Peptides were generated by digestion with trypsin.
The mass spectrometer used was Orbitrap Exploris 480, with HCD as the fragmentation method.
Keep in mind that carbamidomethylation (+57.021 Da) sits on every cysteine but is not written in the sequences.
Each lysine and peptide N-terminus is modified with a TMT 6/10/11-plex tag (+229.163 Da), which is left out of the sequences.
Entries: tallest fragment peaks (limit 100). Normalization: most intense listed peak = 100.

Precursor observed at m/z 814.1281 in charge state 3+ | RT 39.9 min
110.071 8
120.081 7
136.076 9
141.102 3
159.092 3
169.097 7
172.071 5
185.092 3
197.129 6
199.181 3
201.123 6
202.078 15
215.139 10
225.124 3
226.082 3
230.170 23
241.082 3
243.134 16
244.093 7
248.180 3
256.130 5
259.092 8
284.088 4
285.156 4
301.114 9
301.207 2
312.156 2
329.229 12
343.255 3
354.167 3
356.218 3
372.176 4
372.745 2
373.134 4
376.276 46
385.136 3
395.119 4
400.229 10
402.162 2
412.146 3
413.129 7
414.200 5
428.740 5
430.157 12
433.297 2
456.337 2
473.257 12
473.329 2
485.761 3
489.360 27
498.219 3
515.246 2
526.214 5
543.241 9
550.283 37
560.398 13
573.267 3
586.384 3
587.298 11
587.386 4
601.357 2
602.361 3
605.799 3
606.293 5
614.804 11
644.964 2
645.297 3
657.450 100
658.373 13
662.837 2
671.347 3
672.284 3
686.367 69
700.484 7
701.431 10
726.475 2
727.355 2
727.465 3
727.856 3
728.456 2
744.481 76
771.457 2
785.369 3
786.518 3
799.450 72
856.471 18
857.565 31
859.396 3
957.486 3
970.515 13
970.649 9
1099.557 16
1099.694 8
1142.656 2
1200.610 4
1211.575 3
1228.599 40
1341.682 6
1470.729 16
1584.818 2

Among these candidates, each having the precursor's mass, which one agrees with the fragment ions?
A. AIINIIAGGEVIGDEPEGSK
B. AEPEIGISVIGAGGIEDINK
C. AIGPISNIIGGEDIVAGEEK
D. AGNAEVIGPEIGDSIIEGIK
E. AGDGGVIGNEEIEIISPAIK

Answer: E (AGDGGVIGNEEIEIISPAIK). Matches among the b and y ions: 3 for A, 3 for B, 2 for C, 3 for D and 21 for E.

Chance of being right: 99%
Matched peaks:
internal PA-CO	141.10
internal PA	169.10
internal GN	172.07
internal SP	185.09
internal IS	201.12
internal EI-CO	215.14
internal EI-H2O	225.12
internal NE-H2O	226.08
tag ion	230.17
internal EE-H2O	241.08
internal EI	243.13
internal NE	244.09
internal SPA	256.13
internal EE	259.09
internal IGN	285.16
internal GNE	301.11
b1	301.21
y4^2	329.23
internal EEI-H2O	354.17
internal IEI	356.22
internal EEI	372.18
y5^2	372.75
internal NEE	373.13
y1	376.28
internal IGNE	414.20
internal GNEE	430.16
b3	473.26
y2	489.36
y3	560.40
b5	587.30
y4	657.45
a6	658.37
b6	686.37
y5-H2O	726.48
y5	744.48
a7	771.46
b7	799.45
b8	856.47
y6	857.57
b9	970.52
y7	970.65
b10	1099.56
y8	1099.69
a11	1200.61
b11-NH3	1211.58
b11	1228.60
b12	1341.68
b13	1470.73